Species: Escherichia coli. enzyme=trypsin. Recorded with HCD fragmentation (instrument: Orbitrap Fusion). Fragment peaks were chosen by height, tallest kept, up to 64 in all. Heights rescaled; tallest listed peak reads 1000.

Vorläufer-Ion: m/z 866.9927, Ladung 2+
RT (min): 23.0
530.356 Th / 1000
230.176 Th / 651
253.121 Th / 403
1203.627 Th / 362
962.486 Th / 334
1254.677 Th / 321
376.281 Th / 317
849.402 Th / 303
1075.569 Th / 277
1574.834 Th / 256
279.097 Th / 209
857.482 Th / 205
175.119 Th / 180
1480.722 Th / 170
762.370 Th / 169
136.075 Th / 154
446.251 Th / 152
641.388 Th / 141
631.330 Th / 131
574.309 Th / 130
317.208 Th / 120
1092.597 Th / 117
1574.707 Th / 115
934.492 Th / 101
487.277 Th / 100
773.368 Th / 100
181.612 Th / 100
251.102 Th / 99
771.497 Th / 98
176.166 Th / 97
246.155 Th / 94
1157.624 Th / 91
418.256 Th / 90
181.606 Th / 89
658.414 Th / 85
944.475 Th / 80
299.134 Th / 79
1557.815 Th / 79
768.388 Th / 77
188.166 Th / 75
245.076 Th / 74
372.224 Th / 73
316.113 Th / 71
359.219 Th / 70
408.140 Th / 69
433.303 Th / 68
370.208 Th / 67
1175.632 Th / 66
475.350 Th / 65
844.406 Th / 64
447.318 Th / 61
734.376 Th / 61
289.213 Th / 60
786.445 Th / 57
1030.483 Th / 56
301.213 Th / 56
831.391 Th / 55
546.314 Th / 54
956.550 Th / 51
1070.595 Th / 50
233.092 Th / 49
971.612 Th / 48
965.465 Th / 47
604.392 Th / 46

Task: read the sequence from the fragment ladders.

Precursor m/z = 866.9927, charge = 2+, neutral mass = 1731.971 Da.

y series, read from the C-terminus, beginning at water plus a proton (19.018):
y1 376.281: +357.263 = K(+229.16)
y2 433.303: +57.022 = G
y3 530.356: +97.053 = P
y4 658.414: +128.058 = Q
y5 771.497: +113.083 = L/I
y7 971.612: +200.115 = possibly L/I + S, or T + V
MH+ - last y ion: 761.37 = unidentified residues

b ions read from the N-terminal end; the starting point is a proton (1.007):
b1 317.208: +316.201 = S with the terminal +229.16
b2 446.251: +129.043 = E
b3 574.309: +128.058 = Q
b4 631.330: +57.021 = G
b5 762.370: +131.040 = M
b6 849.402: +87.032 = S
b7 962.486: +113.084 = L/I
b8 1075.569: +113.083 = L/I
b9 1203.627: +128.058 = Q
The whole peptide (MH+ - H2O) lies 511.34 above the last b ion, matching unidentified residues

The spectrum is assigned to (tmt)-SEQGMSLLQPGK(tmt), calculated mass 1731.960 Da. Telling L from I takes more than these masses.

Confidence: 0.99
Peak identities: a1 289.21, b1 317.21, y1 376.28, a2 418.26, y2 433.30, b2 446.25, y3 530.36, a3 546.31, b3 574.31, b4 631.33, y4-NH3 641.39, y4 658.41, a5 734.38, b5 762.37, y5 771.50, b6-H2O 831.39, b6 849.40, a7 934.49, b7-H2O 944.48, b7 962.49, y7 971.61, b8 1075.57, a9 1175.63, b9 1203.63